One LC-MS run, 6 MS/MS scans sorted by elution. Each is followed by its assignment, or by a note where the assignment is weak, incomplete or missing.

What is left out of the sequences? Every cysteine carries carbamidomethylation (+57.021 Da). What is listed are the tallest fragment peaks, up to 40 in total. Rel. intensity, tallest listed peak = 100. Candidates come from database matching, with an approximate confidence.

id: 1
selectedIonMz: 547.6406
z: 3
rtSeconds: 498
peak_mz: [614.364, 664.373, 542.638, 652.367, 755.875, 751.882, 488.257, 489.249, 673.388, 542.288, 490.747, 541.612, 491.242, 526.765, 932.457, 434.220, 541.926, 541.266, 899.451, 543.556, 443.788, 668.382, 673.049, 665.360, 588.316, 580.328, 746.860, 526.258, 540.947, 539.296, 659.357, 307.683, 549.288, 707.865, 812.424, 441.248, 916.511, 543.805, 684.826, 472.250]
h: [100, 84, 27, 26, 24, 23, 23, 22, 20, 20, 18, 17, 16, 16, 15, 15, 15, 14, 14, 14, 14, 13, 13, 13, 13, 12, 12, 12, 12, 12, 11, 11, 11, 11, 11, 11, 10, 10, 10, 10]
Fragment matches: [(307.683, "y6^2"), (580.328, "y12^2"), (614.364, "y6"), (664.373, "y14^2"), (812.424, "b10"), (899.451, "b11"), (916.511, "y9")]
Possible identities:
1. AGGKPAATASSKPVAATR, probability 90%

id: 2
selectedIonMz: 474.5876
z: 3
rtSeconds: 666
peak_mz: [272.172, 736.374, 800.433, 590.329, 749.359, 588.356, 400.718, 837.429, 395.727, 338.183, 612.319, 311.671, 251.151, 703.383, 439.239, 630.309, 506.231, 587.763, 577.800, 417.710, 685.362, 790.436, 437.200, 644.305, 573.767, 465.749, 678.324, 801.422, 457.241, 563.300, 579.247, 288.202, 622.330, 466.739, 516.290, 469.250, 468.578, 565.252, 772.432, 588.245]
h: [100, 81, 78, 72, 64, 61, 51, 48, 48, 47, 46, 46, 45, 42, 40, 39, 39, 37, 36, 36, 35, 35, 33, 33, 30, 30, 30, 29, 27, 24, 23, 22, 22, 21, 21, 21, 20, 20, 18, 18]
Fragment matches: [(251.151, "b2"), (311.671, "b5^2"), (400.718, "y7^2"), (417.710, "b7^2"), (468.578, "precursor-H2O^3"), (577.800, "y10-NH3^2"), (588.356, "y5"), (622.330, "b5"), (685.362, "y6-H2O"), (703.383, "y6"), (800.433, "y7")]
Possible identities:
1. HLQKDPDLSNVR, probability 90%

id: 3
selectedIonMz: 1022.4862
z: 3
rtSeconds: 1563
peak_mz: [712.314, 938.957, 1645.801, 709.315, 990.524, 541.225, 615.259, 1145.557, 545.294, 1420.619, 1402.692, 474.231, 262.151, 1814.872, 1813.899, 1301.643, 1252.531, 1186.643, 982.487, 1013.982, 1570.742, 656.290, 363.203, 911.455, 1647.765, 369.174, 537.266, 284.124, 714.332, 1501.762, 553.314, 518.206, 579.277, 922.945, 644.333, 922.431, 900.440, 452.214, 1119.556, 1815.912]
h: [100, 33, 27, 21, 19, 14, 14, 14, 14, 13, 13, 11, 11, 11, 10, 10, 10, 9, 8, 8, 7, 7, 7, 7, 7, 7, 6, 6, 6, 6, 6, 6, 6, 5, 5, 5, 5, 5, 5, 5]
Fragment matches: [(284.124, "internal PAD"), (363.203, "internal PPPA"), (369.174, "b4"), (452.214, "internal PAPAD"), (518.206, "y5"), (537.266, "b6"), (541.225, "internal PADGAE"), (579.277, "internal PPPASE"), (615.259, "y6"), (712.314, "y7"), (982.487, "b21-H2O^2"), (990.524, "b10"), (1186.643, "b12"), (1252.531, "y13"), (1420.619, "y15"), (1645.801, "b17"), (1813.899, "b19")]
Possible identities:
1. (pyro)-QVTGPADKPLPVGDSAEPAPADGAEPPPASED, probability 90%

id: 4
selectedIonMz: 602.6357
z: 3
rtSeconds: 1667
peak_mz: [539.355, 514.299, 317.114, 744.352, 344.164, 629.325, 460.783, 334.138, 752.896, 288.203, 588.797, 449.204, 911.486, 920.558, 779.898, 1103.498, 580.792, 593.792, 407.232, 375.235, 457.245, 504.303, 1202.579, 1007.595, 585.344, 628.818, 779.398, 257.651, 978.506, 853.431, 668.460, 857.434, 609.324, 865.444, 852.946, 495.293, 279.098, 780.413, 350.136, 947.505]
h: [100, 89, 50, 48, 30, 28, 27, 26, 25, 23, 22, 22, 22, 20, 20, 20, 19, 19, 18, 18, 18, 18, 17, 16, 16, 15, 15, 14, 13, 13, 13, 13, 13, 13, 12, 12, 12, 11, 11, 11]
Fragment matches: [(334.138, "y2"), (449.204, "b4")]
Possible identities:
1. VAYDISSKPPATIEWE, probability 60%

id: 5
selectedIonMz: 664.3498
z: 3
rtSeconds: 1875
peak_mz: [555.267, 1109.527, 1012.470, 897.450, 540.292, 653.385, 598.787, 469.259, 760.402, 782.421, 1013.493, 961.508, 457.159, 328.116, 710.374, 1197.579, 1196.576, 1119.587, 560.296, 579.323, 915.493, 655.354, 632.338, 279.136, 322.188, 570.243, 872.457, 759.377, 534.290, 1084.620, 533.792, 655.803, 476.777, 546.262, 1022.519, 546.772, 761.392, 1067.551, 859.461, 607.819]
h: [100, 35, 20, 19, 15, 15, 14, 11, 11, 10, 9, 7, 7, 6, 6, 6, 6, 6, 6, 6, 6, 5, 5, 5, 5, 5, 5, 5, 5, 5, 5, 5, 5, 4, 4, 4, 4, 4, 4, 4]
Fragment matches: [(560.296, "y10^2"), (607.819, "y11-H2O^2"), (632.338, "y6"), (759.377, "b7"), (760.402, "y7"), (859.461, "y8"), (872.457, "b8"), (1022.519, "y9"), (1119.587, "y10")]
Possible identities:
1. M(ox)ALQELGLPYVQDAAVTR, probability 90%

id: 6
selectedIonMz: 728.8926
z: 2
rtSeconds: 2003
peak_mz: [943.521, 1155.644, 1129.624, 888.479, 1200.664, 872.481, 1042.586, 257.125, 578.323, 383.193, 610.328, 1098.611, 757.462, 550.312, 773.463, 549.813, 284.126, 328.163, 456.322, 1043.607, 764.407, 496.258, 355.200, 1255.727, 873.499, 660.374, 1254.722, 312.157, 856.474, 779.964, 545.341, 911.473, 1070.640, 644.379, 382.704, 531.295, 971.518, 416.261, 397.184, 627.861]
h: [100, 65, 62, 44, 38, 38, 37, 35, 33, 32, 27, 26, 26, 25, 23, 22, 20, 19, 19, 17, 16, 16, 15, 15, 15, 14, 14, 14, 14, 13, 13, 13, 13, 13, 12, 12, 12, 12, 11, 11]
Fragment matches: [(257.125, "b3"), (328.163, "b4"), (397.184, "b5-H2O"), (416.261, "y4"), (496.258, "b6-H2O"), (531.295, "y5"), (644.379, "y6"), (757.462, "y7"), (872.481, "y8"), (943.521, "y9"), (1042.586, "y10"), (1129.624, "y11"), (1200.664, "y12")]
Possible identities:
1. AGQASVADLLDLAGR, probability 99%

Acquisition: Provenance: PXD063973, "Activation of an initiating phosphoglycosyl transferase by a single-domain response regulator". Source species: Myxococcus xanthus DK 1622. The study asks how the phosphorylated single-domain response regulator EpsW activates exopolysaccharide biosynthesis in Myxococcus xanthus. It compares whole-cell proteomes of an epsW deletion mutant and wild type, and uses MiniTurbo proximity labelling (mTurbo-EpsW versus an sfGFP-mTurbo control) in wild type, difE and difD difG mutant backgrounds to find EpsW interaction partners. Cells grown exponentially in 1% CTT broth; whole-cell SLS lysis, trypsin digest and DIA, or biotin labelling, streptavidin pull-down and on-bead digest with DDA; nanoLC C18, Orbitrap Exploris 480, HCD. Recorded for this sample: strain: DK1622 background; material: cells. Proteins were digested with trypsin. Tandem mass spectra were obtained on Orbitrap Exploris 480 by means of HCD fragmentation.